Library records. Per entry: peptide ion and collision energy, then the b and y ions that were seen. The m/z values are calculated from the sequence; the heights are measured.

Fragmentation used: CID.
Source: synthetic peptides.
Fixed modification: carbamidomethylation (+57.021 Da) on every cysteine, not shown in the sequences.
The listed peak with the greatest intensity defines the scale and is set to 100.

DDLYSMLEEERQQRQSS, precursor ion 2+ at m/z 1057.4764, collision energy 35
[321.140, 1] y3|[344.145, 1] b3|[477.242, 1] y4|[507.209, 1] b4|[509.755, 3] y8++
[574.276, 4] y9++|[594.241, 1] b5|[605.300, 1] y5|[638.797, 1] y10++|[691.301, 1] b11++
[695.339, 1] y11++|[725.281, 1] b6|[733.359, 3] y6|[755.330, 1] b12++|[760.860, 1] y12++
[804.376, 3] y13++|[819.359, 1] b13++|[838.365, 2] b7|[885.907, 2] y14++|[889.460, 11] y7
[897.410, 4] b14++|[942.449, 100] y15++|[961.439, 3] b15++|[967.408, 2] b8|[999.963, 60] y16++
[1004.955, 5] b16++|[1018.502, 8] y8|[1096.450, 1] b9|[1147.545, 2] y9|[1225.493, 1] b10
[1276.588, 1] y10|[1381.594, 2] b11|[1389.672, 1] y11|[1509.653, 1] b12|[1520.712, 1] y12
[1607.744, 1] y13|[1637.711, 1] b13|[1770.807, 1] y14|[1793.812, 1] b14

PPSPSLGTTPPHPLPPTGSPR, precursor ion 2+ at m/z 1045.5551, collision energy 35
[359.204, 2] y3|[379.198, 4] b4|[416.225, 3] y4|[466.230, 5] b5|[517.273, 1] y5
[529.791, 1] y10++|[578.317, 2] y11++|[579.314, 5] b6|[585.301, 2] b12++|[614.326, 3] y6
[626.844, 14] y12++|[633.828, 3] b13++|[636.335, 5] b7|[677.367, 6] y13++|[690.370, 2] b14++
[711.378, 61] y7|[737.383, 8] b8|[738.896, 2] b15++|[756.402, 11] y15++|[787.422, 5] b16++
[812.944, 6] y16++|[824.462, 15] y8|[838.430, 15] b9|[856.460, 7] y17++|[866.457, 6] b18++
[904.986, 24] y18++|[909.973, 6] b19++|[921.515, 65] y9|[935.483, 8] b10|[948.502, 46] y19++
[958.499, 16] b20++|[997.029, 51] y20++|[1032.536, 18] b11|[1058.574, 11] y10|[1155.627, 5] y11
[1169.595, 28] b12|[1252.680, 100] y12|[1266.648, 1] b13|[1353.727, 19] y13|[1379.732, 58] b14
[1454.775, 10] y14|[1476.785, 7] b15|[1511.797, 22] y15|[1573.837, 1] b16|[1624.881, 7] y16
[1808.965, 3] y18|[1818.938, 5] b19|[1895.997, 7] y19|[1915.991, 1] b20|[1993.050, 3] y20

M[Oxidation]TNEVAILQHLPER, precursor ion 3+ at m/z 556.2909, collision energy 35
[175.119, 5] y1|[201.111, 2] y3++|[249.090, 11] b2|[304.162, 1] y2|[326.182, 9] y5++
[363.133, 3] b3|[390.212, 12] y6++|[401.214, 21] y3|[446.754, 19] y7++|[492.176, 24] b4
[503.296, 16] y8++|[514.298, 28] y4|[538.814, 88] y9++|[577.287, 9] b10++|[588.348, 50] y10++
[591.244, 6] b5|[633.829, 5] b11++|[651.357, 20] y5|[652.870, 32] y11++|[662.281, 6] b6
[682.356, 16] b12++|[709.891, 100] y12++|[746.877, 4] b13++|[760.415, 27] y13++|[775.365, 7] b7
[779.416, 8] y6|[888.450, 1] b8|[892.500, 3] y7|[1005.584, 1] y8|[1016.508, 1] b9
[1076.621, 1] y9

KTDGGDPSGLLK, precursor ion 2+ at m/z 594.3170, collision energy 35
[230.150, 4] b2|[260.197, 8] y2|[307.697, 1] y6++|[345.177, 9] b3|[365.211, 1] y7++
[373.281, 1] y3|[393.721, 1] y8++|[402.198, 1] b4|[408.180, 2] b9++|[422.232, 1] y9++
[430.302, 2] y4|[459.220, 1] b5|[464.722, 4] b10++|[517.334, 2] y5|[521.264, 5] b11++
[530.269, 7] y11++|[574.247, 79] b6|[614.387, 100] y6|[671.299, 1] b7|[729.414, 3] y7
[758.332, 2] b8|[786.436, 4] y8|[815.353, 6] b9|[843.457, 16] y9|[928.437, 19] b10
[958.484, 16] y10|[1041.521, 23] b11|[1059.532, 34] y11

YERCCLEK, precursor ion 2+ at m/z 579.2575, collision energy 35
[275.139, 1] y4++|[276.155, 9] y2|[293.113, 5] b2|[355.154, 1] y5++|[385.141, 3] b5++
[389.239, 4] y3|[433.205, 51] y6++|[441.683, 5] b6++|[449.214, 7] b3|[497.726, 7] y7++
[506.205, 6] b7++|[549.270, 5] y4|[609.245, 4] b4|[709.301, 9] y5|[769.276, 15] b5
[865.402, 10] y6|[882.360, 49] b6|[994.444, 3] y7|[1011.402, 100] b7

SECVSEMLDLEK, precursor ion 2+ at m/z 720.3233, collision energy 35
[217.082, 3] b2|[276.155, 3] y2|[374.699, 1] y6++|[377.113, 16] b3|[389.239, 8] y3
[439.220, 2] y7++|[476.181, 12] b4|[482.736, 1] y8++|[504.266, 39] y4|[532.271, 1] y9++
[563.213, 6] b5|[612.286, 80] y10++|[617.350, 17] y5|[676.807, 3] y11++|[692.256, 16] b6
[748.391, 25] y6|[823.296, 6] b7|[877.434, 22] y7|[936.380, 18] b8|[964.466, 100] y8
[1051.407, 7] b9|[1063.534, 27] y9|[1164.491, 5] b10|[1223.565, 22] y10|[1293.534, 10] b11

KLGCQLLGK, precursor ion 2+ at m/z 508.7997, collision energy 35
[147.113, 2] y1|[204.134, 25] y2|[215.655, 1] y4++|[242.186, 7] b2|[279.684, 1] y5++
[294.152, 1] b5++|[299.208, 2] b3|[317.218, 14] y3|[350.694, 1] b6++|[359.699, 1] y6++
[388.210, 1] y7++|[407.236, 1] b7++|[430.302, 6] y4|[435.747, 1] b8++|[444.752, 3] y8++
[459.238, 5] b4|[558.361, 4] y5|[587.297, 3] b5|[700.381, 15] b6|[718.392, 6] y6
[775.413, 100] y7|[813.465, 46] b7|[870.487, 18] b8|[888.497, 95] y8

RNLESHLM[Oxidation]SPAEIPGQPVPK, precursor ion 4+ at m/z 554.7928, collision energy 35
[172.121, 1] y3++|[220.647, 1] y4++|[244.166, 3] y2|[257.143, 1] b4++|[271.151, 1] b2
[284.156, 1] b7+++|[313.187, 1] y6++|[333.168, 1] b8+++|[343.234, 1] y3|[361.713, 96] y7++
[362.178, 96] b9+++|[369.188, 1] b6++|[384.235, 1] b3|[394.529, 1] b10+++|[418.208, 5] b11+++
[418.255, 5] y8++|[440.287, 2] y4|[461.222, 12] b12+++|[482.777, 2] y9++|[498.917, 27] b13+++
[499.248, 27] b8++|[513.278, 1] b4|[518.295, 2] y10++|[531.268, 5] b14+++|[539.620, 4] y15+++
[542.764, 6] b9++|[550.275, 1] b15+++|[566.822, 1] y11++|[568.345, 1] y5|[568.631, 1] y16+++
[591.290, 1] b10++|[592.961, 1] b16+++|[600.310, 1] b5|[610.338, 1] y12++|[625.312, 4] b17+++
[625.367, 4] y6|[626.809, 5] b11++|[649.340, 1] y18+++|[658.335, 5] b18+++|[683.855, 1] y13++
[687.354, 1] y19+++|[691.330, 100] b12++|[722.420, 48] y7|[740.397, 1] y14++|[747.872, 94] b13++
[796.398, 1] b14++|[824.909, 1] b15++|[835.504, 1] y8|[852.443, 1] y16++|[888.939, 1] b16++
[916.964, 1] y17++|[937.465, 1] b17++|[964.546, 1] y9|[973.506, 1] y18++|[997.488, 1] b8
[1084.520, 1] b9

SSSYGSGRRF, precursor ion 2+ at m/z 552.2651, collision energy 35
[166.086, 1] y1|[175.071, 6] b2|[262.103, 4] b3|[311.675, 1] y5++|[322.187, 9] y2
[340.185, 6] y6++|[391.675, 6] b8++|[421.717, 11] y7++|[425.167, 3] b4|[465.233, 17] y8++
[469.726, 100] b9++|[482.188, 3] b5|[508.749, 9] y9++|[569.220, 1] b6|[622.342, 1] y5
[626.242, 1] b7|[679.363, 5] y6|[782.343, 12] b8|[842.427, 1] y7|[929.459, 1] y8
[938.444, 1] b9|[1016.491, 1] y9

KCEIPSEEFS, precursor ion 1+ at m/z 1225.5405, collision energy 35
[382.161, 1] y3|[418.175, 1] b3|[511.203, 1] y4|[531.260, 14] b4|[598.235, 1] y5
[628.312, 2] b5|[695.288, 61] y6|[715.344, 3] b6|[808.372, 13] y7|[844.387, 19] b7
[937.415, 2] y8|[973.430, 31] b8|[1097.446, 6] y9|[1120.498, 100] b9

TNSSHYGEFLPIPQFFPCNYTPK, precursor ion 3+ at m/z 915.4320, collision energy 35
[345.213, 1] y3|[374.156, 1] b7++|[390.162, 1] b4|[440.205, 3] y7++|[508.277, 1] y4
[512.212, 1] b9++|[513.739, 4] y8++|[527.221, 1] b5|[568.754, 3] b10++|[587.273, 3] y9++
[617.280, 12] b11++|[622.320, 3] y5|[651.303, 2] y10++|[673.822, 8] b12++|[690.284, 3] b6
[699.829, 100] y11++|[722.349, 4] b13++|[747.306, 3] b7|[756.371, 4] y12++|[782.350, 6] y6
[786.378, 11] b14++|[804.898, 28] y13++|[861.440, 10] y14++|[876.348, 8] b8|[879.403, 29] y7
[933.446, 11] b16++|[934.974, 2] y15++|[999.495, 4] y16++|[1023.417, 5] b9|[1026.471, 11] y8
[1109.537, 1] y18++|[1119.010, 2] b19++|[1136.501, 23] b10|[1173.540, 9] y9|[1221.583, 2] y20++
[1251.065, 10] b21++|[1265.099, 1] y21++|[1299.592, 4] b22++|[1301.598, 2] y10|[1322.120, 1] y22++
[1346.638, 43] b12|[1398.651, 25] y11|[1443.690, 1] b13|[1511.735, 1] y12|[1571.749, 1] b14
[1608.788, 1] y13|[1718.817, 1] b15|[1868.940, 1] y15